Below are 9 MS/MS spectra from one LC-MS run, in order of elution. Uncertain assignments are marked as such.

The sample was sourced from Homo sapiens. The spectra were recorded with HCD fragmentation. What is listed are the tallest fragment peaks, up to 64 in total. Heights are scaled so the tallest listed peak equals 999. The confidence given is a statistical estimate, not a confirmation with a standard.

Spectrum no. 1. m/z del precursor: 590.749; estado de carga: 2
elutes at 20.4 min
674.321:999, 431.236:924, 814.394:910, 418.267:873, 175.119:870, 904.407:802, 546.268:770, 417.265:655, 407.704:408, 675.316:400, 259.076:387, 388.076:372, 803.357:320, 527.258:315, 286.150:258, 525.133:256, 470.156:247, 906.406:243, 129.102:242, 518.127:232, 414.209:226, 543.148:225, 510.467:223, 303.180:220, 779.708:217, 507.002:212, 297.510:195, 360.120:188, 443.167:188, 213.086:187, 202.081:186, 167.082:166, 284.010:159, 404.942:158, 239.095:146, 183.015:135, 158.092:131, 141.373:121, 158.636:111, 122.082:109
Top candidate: EM[Oxidation]TEQDQQR
Match probability: 99%
Protein match: Creatine kinase S-type, mitochondrial (CKMT2, P17540)
Matched peaks:
  674.321 y5
  431.236 y3
  175.119 y1
  904.407 y7
  546.268 y4
  259.076 b2-H2O
  803.357 y6
  286.150 y2-NH3
  414.209 y3-NH3
  303.180 y2
  360.120 b3-H2O
  213.086 b2-CH4SO
  158.092 y1-NH3

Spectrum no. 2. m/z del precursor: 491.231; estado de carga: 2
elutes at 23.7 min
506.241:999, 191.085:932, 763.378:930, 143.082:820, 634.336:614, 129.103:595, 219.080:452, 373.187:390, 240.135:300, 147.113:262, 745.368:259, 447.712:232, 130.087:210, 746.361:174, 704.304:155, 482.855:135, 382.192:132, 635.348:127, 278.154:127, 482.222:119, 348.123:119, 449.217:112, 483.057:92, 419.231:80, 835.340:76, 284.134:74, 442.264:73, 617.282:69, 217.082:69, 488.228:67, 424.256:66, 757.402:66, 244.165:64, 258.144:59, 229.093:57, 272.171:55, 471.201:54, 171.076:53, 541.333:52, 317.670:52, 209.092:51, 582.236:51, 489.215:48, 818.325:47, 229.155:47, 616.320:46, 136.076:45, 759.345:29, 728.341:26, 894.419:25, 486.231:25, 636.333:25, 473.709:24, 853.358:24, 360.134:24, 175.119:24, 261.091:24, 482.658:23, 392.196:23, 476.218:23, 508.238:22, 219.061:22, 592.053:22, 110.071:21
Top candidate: SMEKGGNMK
Match probability: 99%
Matched peaks:
  506.241 y5
  191.085 a2
  763.378 y7
  634.336 y6
  129.103 y1-H2O
  219.080 b2
  373.187 y7-H2O(2+)
  240.135 internal EK-H2O
  147.113 y1
  745.368 y7-H2O
  447.712 y8(2+)
  130.087 y1-NH3
  704.304 b7
  382.192 y7(2+)
  278.154 y2
  482.222 precursor-H2O(2+)
  348.123 b3
  449.217 y4
  835.340 b8
  258.144 internal EK
  229.093 internal GGN
  317.670 y6(2+)
  489.215 y5-NH3
  818.325 b8-NH3
  894.419 y8
  360.134 internal GGNM
  261.091 internal ME
  392.196 y3
  476.218 b4

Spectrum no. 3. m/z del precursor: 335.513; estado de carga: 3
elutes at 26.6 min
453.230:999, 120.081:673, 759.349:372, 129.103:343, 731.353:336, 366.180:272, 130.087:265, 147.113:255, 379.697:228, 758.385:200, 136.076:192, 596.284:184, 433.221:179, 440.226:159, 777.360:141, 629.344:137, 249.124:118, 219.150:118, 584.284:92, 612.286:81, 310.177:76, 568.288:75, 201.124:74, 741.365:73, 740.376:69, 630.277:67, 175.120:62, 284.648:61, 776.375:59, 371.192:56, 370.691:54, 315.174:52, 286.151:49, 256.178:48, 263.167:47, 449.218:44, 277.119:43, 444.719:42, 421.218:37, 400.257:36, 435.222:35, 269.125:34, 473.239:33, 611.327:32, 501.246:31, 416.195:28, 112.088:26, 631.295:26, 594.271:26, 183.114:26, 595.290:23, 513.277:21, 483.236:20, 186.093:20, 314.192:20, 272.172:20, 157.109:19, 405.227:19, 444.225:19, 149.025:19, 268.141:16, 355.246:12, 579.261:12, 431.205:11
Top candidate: VFERYYK
Match probability: 99%
Protein match: Cullin-3 (CUL3, Q13618)
Matched peaks:
  453.230 y6(2+)
  120.081 Imm-F
  129.103 y1-H2O
  130.087 y1-NH3
  147.113 y1
  379.697 y5(2+)
  758.385 y5
  136.076 Imm-Y
  596.284 internal FERY
  433.221 internal FER
  629.344 y4
  249.124 internal FE-CO
  219.150 a2
  310.177 y2
  741.365 y5-NH3
  740.376 y5-H2O
  370.691 y5-H2O(2+)
  315.174 y4(2+)
  286.151 internal ER
  449.218 internal ERY
  277.119 internal FE
  444.719 y6-NH3(2+)
  473.239 y3
  611.327 y4-H2O
  112.088 Imm-R-NH3
  483.236 internal RYY
  444.225 y6-H2O(2+)
  268.141 internal ER-H2O
  431.205 internal ERY-H2O

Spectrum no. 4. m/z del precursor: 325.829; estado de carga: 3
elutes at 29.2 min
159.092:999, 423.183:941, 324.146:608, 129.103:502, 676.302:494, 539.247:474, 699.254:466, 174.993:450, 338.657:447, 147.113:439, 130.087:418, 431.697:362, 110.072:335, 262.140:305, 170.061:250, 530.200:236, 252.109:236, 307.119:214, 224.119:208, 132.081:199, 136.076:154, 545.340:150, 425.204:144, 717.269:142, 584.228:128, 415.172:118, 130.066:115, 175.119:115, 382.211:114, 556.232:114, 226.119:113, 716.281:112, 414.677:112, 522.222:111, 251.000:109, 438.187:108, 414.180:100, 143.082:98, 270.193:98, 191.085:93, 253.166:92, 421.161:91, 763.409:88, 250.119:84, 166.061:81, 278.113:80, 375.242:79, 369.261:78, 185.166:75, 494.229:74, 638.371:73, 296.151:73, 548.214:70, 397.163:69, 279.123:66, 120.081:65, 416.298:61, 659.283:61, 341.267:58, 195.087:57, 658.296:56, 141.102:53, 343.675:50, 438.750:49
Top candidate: IWHNYDK
Match probability: 99%
Protein match: Creatine kinase S-type, mitochondrial (CKMT2, P17540)
Matched peaks:
  159.092 Imm-W
  423.183 y6-NH3(2+)
  324.146 internal WH
  129.103 y1-H2O
  676.302 y5
  539.247 y4
  338.657 y5(2+)
  147.113 y1
  130.087 y1-NH3
  431.697 y6(2+)
  110.072 Imm-H
  262.140 y2
  530.200 internal HNYD
  252.109 internal HN
  136.076 Imm-Y
  425.204 y3
  415.172 internal HNY
  522.222 y4-NH3
  438.187 internal WHN
  250.119 internal NY-CO
  278.113 internal NY
  296.151 internal WH-CO
  659.283 y5-NH3
  658.296 y5-H2O

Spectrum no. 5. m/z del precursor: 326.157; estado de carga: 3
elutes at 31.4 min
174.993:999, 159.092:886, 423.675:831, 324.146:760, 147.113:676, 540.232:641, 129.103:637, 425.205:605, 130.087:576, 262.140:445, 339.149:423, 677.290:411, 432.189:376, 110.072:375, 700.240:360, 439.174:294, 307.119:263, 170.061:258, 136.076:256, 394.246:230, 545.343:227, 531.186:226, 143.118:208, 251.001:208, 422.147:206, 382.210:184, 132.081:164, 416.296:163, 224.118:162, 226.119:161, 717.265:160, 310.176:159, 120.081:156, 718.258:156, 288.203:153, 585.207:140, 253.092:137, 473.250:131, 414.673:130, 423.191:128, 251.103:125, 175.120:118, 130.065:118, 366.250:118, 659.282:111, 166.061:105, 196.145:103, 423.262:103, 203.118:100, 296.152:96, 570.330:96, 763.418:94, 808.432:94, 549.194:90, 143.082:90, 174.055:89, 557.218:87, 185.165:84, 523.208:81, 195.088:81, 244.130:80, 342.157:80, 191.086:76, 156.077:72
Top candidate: IWHN[Deamidated]YDK
Match probability: 99%
Protein match: Creatine kinase S-type, mitochondrial (CKMT2, P17540)
Matched peaks:
  159.092 Imm-W
  423.675 y6-NH3(2+)
  324.146 internal WH
  147.113 y1
  540.232 y4
  129.103 y1-H2O
  425.205 y3
  130.087 y1-NH3
  262.140 y2
  339.149 y5(2+)
  677.290 y5
  432.189 y6(2+)
  110.072 Imm-H
  439.174 internal WHN[Deamidated]
  136.076 Imm-Y
  531.186 internal HN[Deamidated]YD
  253.092 internal HN[Deamidated]
  659.282 y5-H2O
  296.152 internal WH-CO
  523.208 y4-NH3
  244.130 y2-H2O

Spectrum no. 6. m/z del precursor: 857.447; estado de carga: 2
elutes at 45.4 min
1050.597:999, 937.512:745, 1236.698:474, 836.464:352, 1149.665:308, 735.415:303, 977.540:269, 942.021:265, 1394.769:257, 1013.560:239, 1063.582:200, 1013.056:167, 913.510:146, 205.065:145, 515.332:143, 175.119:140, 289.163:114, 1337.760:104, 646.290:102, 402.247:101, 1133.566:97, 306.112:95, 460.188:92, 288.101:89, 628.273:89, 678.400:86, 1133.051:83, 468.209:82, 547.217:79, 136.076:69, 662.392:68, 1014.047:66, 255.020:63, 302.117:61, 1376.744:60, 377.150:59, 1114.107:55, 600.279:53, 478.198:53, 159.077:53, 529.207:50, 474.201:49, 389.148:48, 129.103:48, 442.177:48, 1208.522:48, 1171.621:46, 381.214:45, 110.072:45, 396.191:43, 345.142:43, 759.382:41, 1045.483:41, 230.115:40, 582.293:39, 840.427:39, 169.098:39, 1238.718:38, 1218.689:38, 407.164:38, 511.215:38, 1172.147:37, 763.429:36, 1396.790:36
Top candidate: ATM[Oxidation]GTSVLTTGYLLNR
Match probability: 99%
Protein match: Creatine kinase S-type, mitochondrial (CKMT2, P17540)
Matched peaks:
  1050.597 y9
  937.512 y8
  1236.698 y11
  836.464 y7
  1149.665 y10
  735.415 y6
  1394.769 y13
  205.065 internal M[Oxidation]G
  515.332 y4
  175.119 y1
  289.163 y2
  646.290 b7-H2O
  402.247 y3
  306.112 internal TM[Oxidation]G
  460.188 b5-H2O
  288.101 internal TM[Oxidation]G-H2O
  678.400 y5
  547.217 b6-H2O
  136.076 Imm-Y
  302.117 b3-H2O
  1376.744 y13-H2O
  377.150 b4
  478.198 b5
  159.077 internal GT
  1218.689 y11-H2O

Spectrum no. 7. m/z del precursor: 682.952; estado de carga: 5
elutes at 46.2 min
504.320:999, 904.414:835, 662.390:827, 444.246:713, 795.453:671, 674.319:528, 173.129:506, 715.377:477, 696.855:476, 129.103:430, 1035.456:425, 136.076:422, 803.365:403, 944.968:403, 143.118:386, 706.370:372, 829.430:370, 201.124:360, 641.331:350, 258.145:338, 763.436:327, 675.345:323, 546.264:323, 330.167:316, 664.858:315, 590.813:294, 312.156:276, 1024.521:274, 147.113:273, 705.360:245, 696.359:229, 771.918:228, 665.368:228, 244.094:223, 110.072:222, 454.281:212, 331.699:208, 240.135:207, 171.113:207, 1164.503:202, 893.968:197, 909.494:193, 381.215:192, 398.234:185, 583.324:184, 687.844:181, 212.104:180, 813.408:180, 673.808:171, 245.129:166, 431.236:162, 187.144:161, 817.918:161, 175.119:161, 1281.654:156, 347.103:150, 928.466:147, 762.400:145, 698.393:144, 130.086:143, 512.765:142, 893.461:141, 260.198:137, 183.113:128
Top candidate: KLRNKVTPNGYTLDQC[Carbamidomethyl]IQTGVDNPGHPFIK
Match probability: 90%
Protein match: Creatine kinase S-type, mitochondrial (CKMT2, P17540)
Matched peaks:
  504.320 y4
  795.453 y7
  696.855 y13-NH3(2+)
  129.103 y1-H2O
  136.076 Imm-Y
  641.331 y12(2+)
  258.145 internal TGV
  330.167 internal TLD
  590.813 y11(2+)
  312.156 internal TLD-H2O
  1024.521 y9
  147.113 y1
  705.360 y13(2+)
  696.359 y13-H2O(2+)
  110.072 Imm-H
  240.135 internal TGV-H2O
  909.494 y8
  398.234 y7(2+)
  1281.654 y12
  698.393 y6
  130.086 y1-NH3
  512.765 y9(2+)
  260.198 y2

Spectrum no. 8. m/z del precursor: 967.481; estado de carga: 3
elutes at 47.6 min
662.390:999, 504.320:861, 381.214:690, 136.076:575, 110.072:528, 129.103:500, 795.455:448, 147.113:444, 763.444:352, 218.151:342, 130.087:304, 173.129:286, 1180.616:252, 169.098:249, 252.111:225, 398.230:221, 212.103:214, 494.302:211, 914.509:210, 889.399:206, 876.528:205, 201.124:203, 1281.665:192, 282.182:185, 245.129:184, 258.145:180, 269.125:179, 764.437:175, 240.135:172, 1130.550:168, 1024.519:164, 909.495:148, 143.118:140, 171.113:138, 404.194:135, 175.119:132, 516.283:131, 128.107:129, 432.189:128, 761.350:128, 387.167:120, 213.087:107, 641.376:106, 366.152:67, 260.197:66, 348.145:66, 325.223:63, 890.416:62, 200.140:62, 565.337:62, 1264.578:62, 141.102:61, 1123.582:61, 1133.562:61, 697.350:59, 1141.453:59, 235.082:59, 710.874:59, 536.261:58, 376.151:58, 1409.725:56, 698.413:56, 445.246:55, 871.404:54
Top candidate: KVTPN[Deamidated]GYTLDQC[Carbamidomethyl]IQTGVDNPGHPFIK
Match probability: 75%
Alternatives: KVTPNGYTLDQ[Deamidated]C[Carbamidomethyl]IQTGVDNPGHPFIK, probability 15%
Protein match: Creatine kinase S-type, mitochondrial (CKMT2, P17540)
Matched peaks (top candidate):
  504.320 y4
  136.076 Imm-Y
  110.072 Imm-H
  129.103 y1-H2O
  795.455 y7
  147.113 y1
  130.087 y1-NH3
  1180.616 y11
  398.230 y7(2+)
  1281.665 y12
  258.145 internal TGV
  269.125 internal NPG
  240.135 internal TGV-H2O
  1130.550 b21(2+)
  1024.519 y9
  909.495 y8
  641.376 y5
  260.197 y2
  1123.582 y10
  536.261 internal PGHPF
  1409.725 y13

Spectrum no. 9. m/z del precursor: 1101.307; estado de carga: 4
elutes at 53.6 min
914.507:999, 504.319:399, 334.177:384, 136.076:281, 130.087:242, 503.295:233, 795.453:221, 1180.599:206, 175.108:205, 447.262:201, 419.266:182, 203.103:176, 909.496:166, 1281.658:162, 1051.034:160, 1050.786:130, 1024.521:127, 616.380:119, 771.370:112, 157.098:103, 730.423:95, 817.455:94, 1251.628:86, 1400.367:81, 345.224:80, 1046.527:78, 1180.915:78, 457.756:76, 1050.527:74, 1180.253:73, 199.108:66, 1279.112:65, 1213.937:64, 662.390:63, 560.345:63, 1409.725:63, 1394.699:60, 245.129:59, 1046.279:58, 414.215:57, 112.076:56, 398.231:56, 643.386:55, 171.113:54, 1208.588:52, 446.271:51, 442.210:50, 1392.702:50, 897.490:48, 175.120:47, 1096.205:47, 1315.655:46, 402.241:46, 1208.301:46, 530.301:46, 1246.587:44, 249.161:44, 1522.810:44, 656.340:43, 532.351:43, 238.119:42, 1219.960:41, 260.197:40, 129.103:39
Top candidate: TGLTQIETLFKSKDYEFMWN[Deamidated]PHLGYILTC[Carbamidomethyl]PSNLGTGLR
Match probability: 35%
Alternatives: TGLTQ[Deamidated]IETLFKSKDYEFMWNPHLGYILTC[Carbamidomethyl]PSNLGTGLR, probability 25%
Matched peaks (top candidate):
  914.507 y9
  334.177 internal LGY
  136.076 Imm-Y
  503.295 y5
  447.262 internal LGYI
  616.380 y6
  730.423 y7
  817.455 y8
  345.224 y3
  457.756 y9(2+)
  1208.588 b20-H2O(2+)
  446.271 y4
  897.490 y9-NH3
  175.120 y1